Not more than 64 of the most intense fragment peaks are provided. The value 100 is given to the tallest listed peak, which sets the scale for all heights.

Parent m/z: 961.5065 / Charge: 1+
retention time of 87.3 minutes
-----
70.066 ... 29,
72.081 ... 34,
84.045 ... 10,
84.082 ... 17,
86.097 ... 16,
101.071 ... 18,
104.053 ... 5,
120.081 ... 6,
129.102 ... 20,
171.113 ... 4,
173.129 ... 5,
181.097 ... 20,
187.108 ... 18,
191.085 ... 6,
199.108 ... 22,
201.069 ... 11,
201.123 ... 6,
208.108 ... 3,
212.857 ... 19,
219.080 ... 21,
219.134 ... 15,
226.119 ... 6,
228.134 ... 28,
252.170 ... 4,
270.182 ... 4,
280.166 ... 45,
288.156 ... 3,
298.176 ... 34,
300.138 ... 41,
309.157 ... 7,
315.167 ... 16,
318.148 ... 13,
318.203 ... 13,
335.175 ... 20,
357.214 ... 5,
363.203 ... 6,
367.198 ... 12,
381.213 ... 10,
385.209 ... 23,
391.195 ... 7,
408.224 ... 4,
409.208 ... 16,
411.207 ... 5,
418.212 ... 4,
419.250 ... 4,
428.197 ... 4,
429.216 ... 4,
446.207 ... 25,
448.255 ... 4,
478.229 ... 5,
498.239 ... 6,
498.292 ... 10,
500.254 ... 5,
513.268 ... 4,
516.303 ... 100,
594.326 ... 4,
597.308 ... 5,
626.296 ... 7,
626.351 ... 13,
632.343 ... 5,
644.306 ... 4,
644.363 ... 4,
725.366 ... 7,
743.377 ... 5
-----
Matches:
1. MSVQPTVSL, 0.99
Molecular formula: C41H72N10O14S
Precursor mass error: +4.4 ppm
Share of listed intensity explained: 58%
Backbone bonds with an ion: 6 of 8
Protein: Nucleophosmin (NPM1, P06748)
Organism: Homo sapiens
Peak assignments: 70.066 (Imm-P), 72.081 (Imm-V), 84.045 (Imm-Q-NH3), 86.097 (Imm-L/I), 101.071 (Imm-Q), 104.053 (Imm-M), 191.085 (a2), 201.123 (y2-H2O), 219.080 (b2), 219.134 (y2), 280.166 (internal-PTV-H2O), 288.156 (internal-TVS), 298.176 (internal-PTV), 315.167 (internal-SVQ), 318.148 (b3), 318.203 (y3), 385.209 (internal-PTVS), 418.212 (a4), 419.250 (y4), 428.197 (b4-H2O), 446.207 (b4), 498.292 (y5-H2O), 516.303 (y5), 626.296 (b6-H2O), 626.351 (y6-H2O), 644.306 (b6), 644.363 (y6), 725.366 (b7-H2O), 743.377 (b7)

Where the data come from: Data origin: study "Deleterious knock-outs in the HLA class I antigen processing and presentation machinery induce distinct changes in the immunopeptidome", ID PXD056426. The origin of the sample is Homo sapiens. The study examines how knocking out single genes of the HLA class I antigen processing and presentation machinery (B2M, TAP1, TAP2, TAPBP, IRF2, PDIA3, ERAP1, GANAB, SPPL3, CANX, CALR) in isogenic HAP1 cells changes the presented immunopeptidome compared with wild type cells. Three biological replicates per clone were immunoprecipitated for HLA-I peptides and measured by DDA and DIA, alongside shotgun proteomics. Sample conditions: strain: HAP1; material: cultured cells; extract: HLA class I immunopeptides (W6/32 immunoprecipitation). Protease treatment was omitted before the peptides were measured. Precursors were fragmented using HCD; instrument: Q Exactive HF.